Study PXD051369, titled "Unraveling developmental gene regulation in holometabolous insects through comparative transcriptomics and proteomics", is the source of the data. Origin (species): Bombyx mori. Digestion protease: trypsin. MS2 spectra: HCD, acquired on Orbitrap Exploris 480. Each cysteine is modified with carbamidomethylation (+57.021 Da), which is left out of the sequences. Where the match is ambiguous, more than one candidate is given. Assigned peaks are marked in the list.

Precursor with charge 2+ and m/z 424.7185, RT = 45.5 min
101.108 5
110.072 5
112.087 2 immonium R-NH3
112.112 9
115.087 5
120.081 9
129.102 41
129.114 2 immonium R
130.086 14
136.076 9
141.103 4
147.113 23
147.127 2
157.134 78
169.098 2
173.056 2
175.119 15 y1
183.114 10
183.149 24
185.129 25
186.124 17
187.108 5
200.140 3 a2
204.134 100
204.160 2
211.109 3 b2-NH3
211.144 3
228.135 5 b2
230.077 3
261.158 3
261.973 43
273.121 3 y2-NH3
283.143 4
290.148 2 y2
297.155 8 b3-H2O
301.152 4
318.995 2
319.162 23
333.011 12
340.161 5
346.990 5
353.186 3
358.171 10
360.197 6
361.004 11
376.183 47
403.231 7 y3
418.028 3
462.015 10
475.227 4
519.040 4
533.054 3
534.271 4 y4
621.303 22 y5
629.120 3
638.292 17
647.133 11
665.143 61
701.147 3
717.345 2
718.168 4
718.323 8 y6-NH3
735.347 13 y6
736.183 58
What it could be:
1. LNSMLDR - 90%
Error: +0.3 ppm | Explained intensity: 11% | Stretches of unproven order: none